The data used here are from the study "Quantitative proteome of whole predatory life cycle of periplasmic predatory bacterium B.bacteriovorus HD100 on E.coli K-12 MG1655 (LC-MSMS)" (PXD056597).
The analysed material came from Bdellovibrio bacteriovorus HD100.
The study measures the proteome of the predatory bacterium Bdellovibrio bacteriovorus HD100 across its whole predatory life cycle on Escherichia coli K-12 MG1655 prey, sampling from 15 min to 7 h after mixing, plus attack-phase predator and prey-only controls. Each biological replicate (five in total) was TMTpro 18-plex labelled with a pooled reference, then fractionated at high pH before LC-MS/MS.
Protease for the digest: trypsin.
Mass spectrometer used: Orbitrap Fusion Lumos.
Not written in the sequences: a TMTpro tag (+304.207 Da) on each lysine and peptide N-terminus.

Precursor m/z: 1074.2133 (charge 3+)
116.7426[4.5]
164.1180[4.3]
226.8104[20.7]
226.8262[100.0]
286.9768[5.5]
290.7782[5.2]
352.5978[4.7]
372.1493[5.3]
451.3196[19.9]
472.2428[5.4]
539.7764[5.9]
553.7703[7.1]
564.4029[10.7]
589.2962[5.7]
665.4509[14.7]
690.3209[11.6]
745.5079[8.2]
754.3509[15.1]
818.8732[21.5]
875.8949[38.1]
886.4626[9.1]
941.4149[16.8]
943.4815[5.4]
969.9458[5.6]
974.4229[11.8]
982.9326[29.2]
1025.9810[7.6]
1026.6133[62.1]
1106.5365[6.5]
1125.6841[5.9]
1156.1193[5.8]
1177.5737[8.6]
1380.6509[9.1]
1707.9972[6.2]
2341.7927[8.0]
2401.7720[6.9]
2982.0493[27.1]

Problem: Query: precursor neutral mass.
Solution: Computed: 3219.618 Da. Method: (m/z − 1.00728) × 3.

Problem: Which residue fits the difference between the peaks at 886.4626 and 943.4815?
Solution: The peaks are 57.0189 apart, matching glycine (G) with residue mass 57.0215.

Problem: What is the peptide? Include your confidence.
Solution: LSHEDGYASDQENMTLVPTYTLK, 0.99

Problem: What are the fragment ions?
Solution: 451.32 y1, 564.40 y2, 665.45 y3, 1026.61 y6, 1125.68 y7, 886.46 b5, 943.48 b6, 472.24 b6++, 1106.54 b7, 553.77 b7++, 1177.57 b8, 589.30 b8++, 690.32 b10++, 754.35 b11++, 818.87 b12++, 875.89 b13++, 941.41 b14++, 982.93 b15-H2O++, 372.15 internal QEN